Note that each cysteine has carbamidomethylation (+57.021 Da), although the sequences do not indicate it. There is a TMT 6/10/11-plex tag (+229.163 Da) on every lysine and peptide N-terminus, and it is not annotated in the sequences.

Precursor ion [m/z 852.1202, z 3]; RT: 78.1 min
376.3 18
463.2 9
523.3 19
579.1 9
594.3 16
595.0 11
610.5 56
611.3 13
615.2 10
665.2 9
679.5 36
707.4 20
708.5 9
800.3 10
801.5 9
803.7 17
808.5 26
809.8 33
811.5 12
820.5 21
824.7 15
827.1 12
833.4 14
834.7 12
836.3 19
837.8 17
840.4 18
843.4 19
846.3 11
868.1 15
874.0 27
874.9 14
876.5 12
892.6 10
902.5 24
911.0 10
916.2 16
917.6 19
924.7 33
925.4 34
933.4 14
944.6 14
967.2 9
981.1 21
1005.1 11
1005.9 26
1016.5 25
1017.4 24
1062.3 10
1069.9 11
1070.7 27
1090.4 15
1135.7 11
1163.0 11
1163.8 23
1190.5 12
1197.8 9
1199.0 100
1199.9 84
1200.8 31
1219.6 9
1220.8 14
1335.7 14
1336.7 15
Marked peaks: no ion series assigned
Top candidate: unassigned
Measured neutral mass: 2553.339 Da

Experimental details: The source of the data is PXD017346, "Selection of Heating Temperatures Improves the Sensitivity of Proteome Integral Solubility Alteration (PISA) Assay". Organism: Homo sapiens. The study evaluates how the choice of heating temperatures affects the sensitivity of the proteome integral solubility alteration (PISA) thermal shift assay. Human cell line lysate was treated with a ligand (here 10 mM NAD) or control, heated at selected temperatures (52 and 54 °C), and the soluble fractions were compared by TMT-based quantitative proteomics. Sample conditions: material: cell line lysate. Protein cleavage by trypsin. Instrument used: Orbitrap Fusion. Fragmentation used: CID. Fragment masses are of low resolution, good to about 0.5 m/z.